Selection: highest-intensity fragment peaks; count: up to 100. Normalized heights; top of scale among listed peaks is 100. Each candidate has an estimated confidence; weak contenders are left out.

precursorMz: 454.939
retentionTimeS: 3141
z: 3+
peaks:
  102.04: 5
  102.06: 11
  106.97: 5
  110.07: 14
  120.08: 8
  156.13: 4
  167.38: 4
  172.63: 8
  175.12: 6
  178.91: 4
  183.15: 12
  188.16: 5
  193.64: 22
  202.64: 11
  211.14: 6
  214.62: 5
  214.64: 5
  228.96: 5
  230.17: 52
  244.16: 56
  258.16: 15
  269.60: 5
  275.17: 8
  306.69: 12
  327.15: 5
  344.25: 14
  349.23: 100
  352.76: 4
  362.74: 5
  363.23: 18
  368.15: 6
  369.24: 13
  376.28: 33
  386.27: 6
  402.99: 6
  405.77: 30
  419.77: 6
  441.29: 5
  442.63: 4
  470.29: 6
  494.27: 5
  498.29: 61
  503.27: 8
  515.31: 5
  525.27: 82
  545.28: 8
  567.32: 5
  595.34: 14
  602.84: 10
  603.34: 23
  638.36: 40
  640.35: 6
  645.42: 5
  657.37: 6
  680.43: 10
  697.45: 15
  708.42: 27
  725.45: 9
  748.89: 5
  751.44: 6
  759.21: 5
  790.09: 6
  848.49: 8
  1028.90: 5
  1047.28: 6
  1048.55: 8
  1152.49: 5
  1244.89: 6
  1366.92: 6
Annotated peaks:
102.06 → E immonium
193.64 → b1++
230.17 → cleaved tag
258.16 → b2++
306.69 → b3++
363.23 → b4++
376.28 → y1
386.27 → b1
419.77 → b5++
494.27 → b6++
498.29 → b2-NH3
515.31 → b2
525.27 → y2
595.34 → b3-NH3
638.36 → y3
697.45 → a4
708.42 → b4-NH3
725.45 → b4
751.44 → y4
848.49 → y5
Assignment: [TMT6plex]-REPIIC[Methylthio]K[TMT6plex], high, 99%
Share of listed intensity explained: 47%; Cleavages seen: 6 of 6; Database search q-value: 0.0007; Protein match: Isocitrate dehydrogenase [NADP] (IDH2, A0A5F9DQ55); Position in protein: 167-173; Protein's organism: Oryctolagus cuniculus; Measured neutral mass: 1361.795 Da; Order not shown by the fragments: none

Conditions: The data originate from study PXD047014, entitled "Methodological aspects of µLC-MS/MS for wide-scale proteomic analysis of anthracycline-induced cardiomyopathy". The sample was sourced from Oryctolagus cuniculus. Sample conditions: strain: New Zealand White; material: left ventricular myocardium; tmt channels: daunorubicin-treated and saline control, 3 animals each. The proteins had been digested by trypsin. Instrument: Q Exactive, HCD.